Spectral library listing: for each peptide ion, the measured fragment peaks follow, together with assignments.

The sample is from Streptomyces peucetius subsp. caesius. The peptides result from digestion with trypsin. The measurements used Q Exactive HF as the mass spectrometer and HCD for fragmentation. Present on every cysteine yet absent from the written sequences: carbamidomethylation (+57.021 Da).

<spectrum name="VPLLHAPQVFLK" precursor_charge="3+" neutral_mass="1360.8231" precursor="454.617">
<mz>101.0717 102.0555 103.0537 110.0718 113.0710 115.0870 120.0810 129.1025 130.0865 136.0757 141.1025 143.1180 147.1129 158.0922 161.0744 166.0615 169.0983 169.1340 175.1192 181.1083 183.1122 183.1492 185.0920 197.1286 199.1808 201.1236 209.1033 211.1444 213.0875 217.1509 223.1551 226.1182 227.1754 229.1188 231.1477 233.1648 234.1242 247.1433 251.1505 260.1974 274.1579 274.1880 301.5076 322.1880 323.7045 324.2282 325.1871 328.6903 342.2028 346.2240 350.1795 357.7122 364.2345 366.2268 379.2211 383.1933 392.2298 396.2250 407.2664 414.7601 421.5930 428.7565 433.2913 435.2746 461.2874 463.2691 470.2763 472.2554 488.2883 504.3287 506.3353 526.8195 532.3242 543.2952 557.3428 559.3201 583.3580 585.3425 593.3624 605.3775 617.3660 631.8864 632.3859 634.3922 656.3754 681.3491 696.4325 718.4550 731.4464 731.5942 757.4359 759.4477 793.4405 802.4848 811.4495 856.5064 906.5214 939.5437 1003.5706 1052.6143</mz>
<int>6 5 5 61 18 11 67 58 40 8 12 5 47 5 19 6 7 16 26 10 7 52 5 15 73 23 27 51 8 17 9 20 43 13 32 5 5 5 28 23 17 35 10 14 5 10 20 5 100 5 7 6 14 37 20 5 12 5 22 7 16 8 16 6 29 7 36 17 11 9 19 17 29 8 6 12 5 8 9 26 7 8 9 9 24 5 8 6 82 5 12 5 8 44 5 18 7 21 11 7</int>
<label>"imm Q" "" "" "imm H" "" "" "imm F" "y1-H2O" "y1-NH3" "" "" "" "y1" "" "" "" "" "a2" "" "" "" "" "" "b2" "" "" "" "" "" "" "" "" "" "" "" "" "" "" "" "y2" "" "" "" "int(LHA)" "" "int(PLL)" "int(PQV)" "" "" "" "" "y6-NH3^2+" "int(LLH)" "y6^2+" "" "" "" "int(APQV)" "y3" "" "y11^3+" "b8^2+" "" "int(LLHA)" "int(PLLH)" "" "y8^2+" "int(PQVF)" "int(QVFL)" "" "y4" "y9^2+" "int(PLLHA)" "" "" "" "y10^2+" "int(PQVFL)" "" "" "y5-NH3" "y11^2+" "y11^2+ 13C" "y5" "" "" "" "" "y6" "" "" "" "" "y7" "" "b8" "" "y8" "" ""</label>
</spectrum>
Posterior probability: 99%

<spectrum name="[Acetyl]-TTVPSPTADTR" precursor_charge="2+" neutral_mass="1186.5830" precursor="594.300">
<mz>84.0451 84.0814 86.0971 93.0751 93.8215 101.0715 101.3401 102.9546 110.0719 120.0810 126.0552 129.1026 130.0867 136.0760 147.1133 155.1186 157.0972 157.1335 158.0926 159.0764 159.0913 167.0815 173.0913 173.1285 175.1189 181.0972 185.0920 185.1648 197.1297 199.1083 201.1227 203.1044 209.0920 213.0872 213.1597 214.1562 215.1393 225.6744 225.7050 225.7271 226.1188 227.1026 230.1143 235.4659 240.0957 245.1132 257.1592 258.1103 258.1462 261.1599 276.1669 280.1650 288.2035 292.1289 298.1772 301.5039 314.0982 316.1870 326.1709 330.6691 348.5526 385.1718 473.8260 506.2590 532.2785 563.2719 585.7922 632.3297 660.3297 689.3386 731.3524 732.3419 747.3581 826.4012 844.4158</mz>
<int>5 10 31 2 3 14 3 3 13 12 3 17 5 18 6 3 9 11 8 3 4 7 3 12 22 5 9 11 3 5 4 3 37 5 4 4 3 3 7 3 4 55 6 3 3 6 4 4 3 3 47 7 9 3 7 4 5 5 12 10 3 5 3 3 5 3 6 3 19 3 7 4 6 8 100</int>
<label>"" "" "" "" "" "" "" "" "" "" "" "" "" "" "" "" "int(PS-CO)" "" "y1-NH3" "" "" "int(PS-H2O)" "int(TA)" "int(TV-CO)" "y1" "int(PT-H2O)" "int(PS)" "" "int(VP)" "int(PT)" "int(TV)" "" "" "" "" "" "" "" "" "" "" "b2-H2O" "" "" "" "b2" "" "" "" "" "y2" "int(TVP-H2O)" "" "" "int(TVP)" "" "" "a3" "b3-H2O" "y6^2+" "" "int(PTAD)" "" "" "" "" "" "" "y6" "" "" "" "y7" "y8-H2O" "y8"</label>
</spectrum>
Posterior probability: 99%

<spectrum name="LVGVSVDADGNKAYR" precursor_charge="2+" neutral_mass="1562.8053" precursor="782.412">
<mz>110.0718 129.1023 130.0867 132.8371 136.0759 147.1133 155.0812 157.0979 158.0926 159.1131 171.1138 172.1082 175.1191 181.0976 185.1652 187.1080 197.1282 199.1082 200.1030 213.1599 215.1033 215.1391 218.1506 224.2533 226.1196 228.1723 243.1341 244.1299 244.1655 246.1558 253.0943 256.1658 270.1815 289.1864 297.1946 301.4963 301.5285 302.1324 312.1552 325.1877 338.1830 339.2028 341.2555 343.1948 352.1621 357.1400 358.1382 381.2530 397.2030 404.2172 409.2191 428.2157 432.2339 438.2704 447.7253 448.2223 456.2837 491.2150 503.2764 505.2368 539.2921 554.7686 598.2919 610.3062 616.3613 619.3065 649.2656 667.8346 674.8210 676.3358 691.3540 708.3774 717.3142 725.8633 730.8562 744.4124 755.4434 765.3832 807.3344 816.3892 823.4082 881.4760 894.2583 894.4426 931.4088 936.3641 992.4565 1009.4722 1044.4952 1099.4243 1108.5399 1177.5477 1178.5520 1195.5706 1200.4836 1237.6096 1351.6654 1352.6472 1353.6273 1366.6414</mz>
<int>9 43 7 5 7 8 8 12 6 8 19 35 36 10 86 15 6 15 33 74 8 11 5 18 11 5 22 18 6 8 11 7 75 5 5 7 6 8 6 19 7 11 30 5 6 5 5 5 5 6 13 9 5 13 5 7 9 5 6 7 25 9 17 6 6 36 5 6 7 27 8 60 6 6 6 17 6 5 7 7 17 15 6 51 9 12 5 67 6 15 30 8 9 100 9 40 38 19 6 7</int>
<label>"" "int(VG-CO)" "" "" "imm Y" "" "" "int(VG)" "y1-NH3" "int(VS-CO)" "" "" "y1" "" "a2" "int(VS)" "" "" "" "b2" "int(VD)" "" "" "" "int(GVS-H2O)" "" "" "int(GVS)" "" "" "" "int(VGV)" "b3" "" "" "" "" "int(SVD)" "" "" "y2" "" "" "" "" "" "int(ADGN)" "" "" "" "y3" "" "" "b5-H2O" "y8^2+" "" "b5" "" "" "y9^2+" "" "y10^2+" "y11^2+" "" "" "" "" "" "" "y13^2+" "y6-NH3" "y6" "" "y14^2+" "" "" "" "" "" "" "y7" "" "" "y8" "" "" "" "y9" "" "" "y10" "" "y11-NH3" "y11" "" "" "y13" "" "" ""</label>
</spectrum>
Posterior probability: 99%

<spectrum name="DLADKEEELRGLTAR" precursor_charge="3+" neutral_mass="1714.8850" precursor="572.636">
<mz>120.0811 122.0712 129.1026 130.0874 136.0759 141.1022 143.0823 143.1189 145.0979 158.0932 159.0775 159.0919 167.0947 173.0924 173.1300 175.1190 175.1327 178.0631 183.1130 183.1502 184.1097 185.1662 187.0733 191.1182 195.0886 199.1817 201.1237 201.1439 207.1129 209.0914 219.1139 224.1289 226.1187 227.1742 229.1180 233.1280 234.1007 235.1094 241.6849 243.1465 244.1304 245.1344 246.1544 258.1591 266.1235 266.1516 301.5112 312.1671 321.1928 329.1929 338.2202 356.2310 359.2442 363.4955 375.2018 376.1504 382.1751 393.7503 434.2402 434.5801 472.9230 490.2297 496.5994 513.2803 514.7820 517.3105 522.7943 531.2916 534.2990 561.2878 567.2949 587.3130 602.3384 642.8520 651.3616 662.3074 690.3406 703.3927 708.8764 735.8784 744.3951 761.3770 790.4208 818.4164 903.5043 908.4533 917.4889 918.5046 941.5025 980.4929 1057.5118 1196.5193</mz>
<int>34 4 58 5 43 4 5 14 5 9 9 7 4 5 5 61 5 5 6 5 7 6 6 5 12 14 100 7 28 20 6 18 25 4 31 5 5 16 4 10 4 5 5 4 7 6 9 7 6 28 9 12 8 5 9 12 4 21 7 5 9 6 11 5 5 7 14 28 8 7 7 14 8 6 37 7 13 15 28 5 41 17 52 8 47 18 12 5 9 6 5 7</int>
<label>"" "" "" "" "" "" "" "" "" "y1-NH3" "" "" "" "" "" "y1" "" "" "" "" "" "" "" "" "" "" "a2" "" "" "" "" "" "" "" "b2" "" "" "" "" "" "" "" "y2" "" "" "" "" "" "" "y3-H2O" "" "" "" "" "" "" "" "y7^2+" "" "" "y12^3+" "" "y13^3+" "" "" "y5" "y9^2+" "" "" "" "" "y10^2+" "" "y11-NH3^2+" "y11^2+" "" "" "" "y12^2+" "b13^2+" "y13^2+" "" "" "" "" "" "" "" "" "" "" ""</label>
</spectrum>
Posterior probability: 99%